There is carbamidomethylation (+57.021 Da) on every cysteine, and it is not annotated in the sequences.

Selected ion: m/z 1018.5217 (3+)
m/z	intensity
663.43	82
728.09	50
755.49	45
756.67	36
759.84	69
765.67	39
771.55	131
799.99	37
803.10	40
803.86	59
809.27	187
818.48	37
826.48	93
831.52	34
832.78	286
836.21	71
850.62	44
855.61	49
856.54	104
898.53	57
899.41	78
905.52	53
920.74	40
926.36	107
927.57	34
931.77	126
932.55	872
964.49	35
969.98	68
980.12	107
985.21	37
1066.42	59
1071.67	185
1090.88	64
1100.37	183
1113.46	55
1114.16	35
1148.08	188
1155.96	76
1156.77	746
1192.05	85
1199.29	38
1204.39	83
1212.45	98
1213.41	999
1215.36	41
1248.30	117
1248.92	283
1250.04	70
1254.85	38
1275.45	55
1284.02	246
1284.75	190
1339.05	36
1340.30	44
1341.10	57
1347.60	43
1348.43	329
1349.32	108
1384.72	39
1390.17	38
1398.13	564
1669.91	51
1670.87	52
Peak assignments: b23³⁺ 832.78, b24²⁺ 1284.02, b26³⁺ 931.77, b23²⁺ 1248.30, y8 856.54, b22²⁺ 1212.45, b15-H2O²⁺ or b23-H2O³⁺ 826.48, b6 663.43, b8 905.52, b15 M+1 1670.87, b15 1669.91, b25²⁺ 1347.60, y13 1384.72
Shortlist:
1. IAHDLINQYNADTTVKNNDGLIAAQVIE: strong
Elemental formula: C132H213N37O46
Error: -1.1 ppm
Explained intensity: 17%
Cleavages seen: 9 of 27
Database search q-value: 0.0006
Source protein: Ankyrin repeat-containing protein P1E11.10 (SPCP1E11.10, Q9UU77)
Location: 82-109
Species: Schizosaccharomyces pombe
Residues the ladder does not order: I1-I6, N7-Q8, Y9-V15, K16-G20, I27-E28

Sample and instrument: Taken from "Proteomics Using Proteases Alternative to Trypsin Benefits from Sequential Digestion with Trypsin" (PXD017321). Species sampled: Schizosaccharomyces pombe OY26. Sample details: strain: oy26; material: whole cell lysate; extract: in-gel digest with GluC. The protease here was Glu-C. Data were collected with CID fragmentation on LTQ Orbitrap Elite. Fragment m/z values are accurate only to about 0.5.